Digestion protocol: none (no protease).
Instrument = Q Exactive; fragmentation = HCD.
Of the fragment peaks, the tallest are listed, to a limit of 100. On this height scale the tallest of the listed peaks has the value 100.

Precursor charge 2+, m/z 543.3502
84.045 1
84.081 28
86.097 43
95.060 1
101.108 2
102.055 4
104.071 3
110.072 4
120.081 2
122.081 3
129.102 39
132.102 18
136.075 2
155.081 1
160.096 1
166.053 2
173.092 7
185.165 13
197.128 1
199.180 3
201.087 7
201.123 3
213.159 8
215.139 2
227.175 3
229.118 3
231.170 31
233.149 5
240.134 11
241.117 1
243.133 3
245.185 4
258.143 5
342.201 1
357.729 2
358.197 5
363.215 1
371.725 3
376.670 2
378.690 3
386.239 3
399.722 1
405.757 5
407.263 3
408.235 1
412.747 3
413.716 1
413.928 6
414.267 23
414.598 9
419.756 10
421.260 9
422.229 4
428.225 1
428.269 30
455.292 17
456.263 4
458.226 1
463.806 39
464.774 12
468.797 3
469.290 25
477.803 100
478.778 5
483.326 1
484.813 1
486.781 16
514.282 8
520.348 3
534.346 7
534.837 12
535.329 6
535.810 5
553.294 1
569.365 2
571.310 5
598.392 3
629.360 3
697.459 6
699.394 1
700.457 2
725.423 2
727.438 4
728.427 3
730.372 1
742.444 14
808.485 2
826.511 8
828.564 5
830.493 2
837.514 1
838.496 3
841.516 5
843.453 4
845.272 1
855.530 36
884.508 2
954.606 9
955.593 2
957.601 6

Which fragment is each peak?
- 132.102: y1 +L
- 231.170: y2 +V
- 700.457: y6
- 828.564: y7 +K
- 957.601: y8 +E
- 258.143: b2 +KE
- 386.239: b3 +K
- 629.360: b5 +KD
- 742.444: b6 +I
- 371.725: b6++
- 855.530: b7 +L
- 428.269: b7++
- 954.606: b8 +V
- 477.803: b8++
- 213.159: y2-H2O
- 240.134: b2-H2O
- 241.117: b2-NH3
- 725.423: b6-NH3
- 363.215: b6-NH3++
- 837.514: b7-H2O
- 838.496: b7-NH3
- 419.756: b7-NH3++
- 468.797: b8-H2O++
- 469.290: b8-NH3++
- 101.108: a1
- 534.346: prec-H2O++
- 534.837: prec-NH3++
- 199.180: int. IL-CO
- 201.123: int. DI-CO
- 227.175: int. IL
- 229.118: int. DI
- 342.201: int. DIL
- 84.045: imm(E-H2O)
- 84.081: imm(K-NH3)
- 86.097: imm(L/I)
- 102.055: imm(E)

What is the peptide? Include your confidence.
KEKKDILVL
Assignment confidence: high, 99%

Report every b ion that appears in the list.
b2, b3, b5, b6, b7 and b8.

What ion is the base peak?
That's b8++ at m/z 477.803, in other words the first 8 residues (KEKKDILV), charge 2+.

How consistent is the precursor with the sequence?
Calculated m/z: 543.3501; error: +0.2 ppm.